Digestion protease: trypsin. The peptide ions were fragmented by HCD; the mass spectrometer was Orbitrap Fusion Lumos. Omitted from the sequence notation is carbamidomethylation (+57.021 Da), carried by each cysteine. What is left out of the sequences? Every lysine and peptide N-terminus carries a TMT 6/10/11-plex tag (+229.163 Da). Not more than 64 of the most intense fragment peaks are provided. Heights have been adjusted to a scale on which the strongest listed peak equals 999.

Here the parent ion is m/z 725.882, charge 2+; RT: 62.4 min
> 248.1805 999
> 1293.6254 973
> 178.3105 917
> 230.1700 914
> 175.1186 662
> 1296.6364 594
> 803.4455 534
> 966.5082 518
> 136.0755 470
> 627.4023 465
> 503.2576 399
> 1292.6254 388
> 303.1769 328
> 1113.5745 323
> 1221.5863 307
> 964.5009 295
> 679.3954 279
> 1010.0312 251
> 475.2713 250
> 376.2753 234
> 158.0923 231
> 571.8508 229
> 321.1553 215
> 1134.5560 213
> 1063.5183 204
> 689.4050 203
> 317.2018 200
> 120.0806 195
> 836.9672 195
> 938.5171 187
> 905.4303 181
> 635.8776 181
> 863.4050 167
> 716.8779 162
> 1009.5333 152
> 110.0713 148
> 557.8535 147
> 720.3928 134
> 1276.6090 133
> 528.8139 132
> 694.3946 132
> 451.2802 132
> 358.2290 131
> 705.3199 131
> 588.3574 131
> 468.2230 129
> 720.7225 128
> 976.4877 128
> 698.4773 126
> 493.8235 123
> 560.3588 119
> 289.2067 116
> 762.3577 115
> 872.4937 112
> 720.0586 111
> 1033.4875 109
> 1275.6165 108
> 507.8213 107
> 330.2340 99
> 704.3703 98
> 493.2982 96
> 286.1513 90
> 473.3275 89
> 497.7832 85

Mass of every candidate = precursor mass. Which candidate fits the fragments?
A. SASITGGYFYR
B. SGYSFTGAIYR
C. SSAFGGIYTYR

A fits best.

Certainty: secure
Annotated peaks: whole tag 230.1700; y1 175.1186; b7 803.4455; b8 966.5082; Y immonium 136.0755; b9 1113.5745; b3 475.2713; y1-NH3 158.0923; y2-NH3 321.1553; y10 1134.5560; y9 1063.5183; b5 689.4050; b1 317.2018; F immonium 120.0806; a8 938.5171; y7 863.4050; parent-H2O²⁺ 716.8779; b4 588.3574; y3-NH3 468.2230; y8 976.4877; a4 560.3588; a1 289.2067; y6 762.3577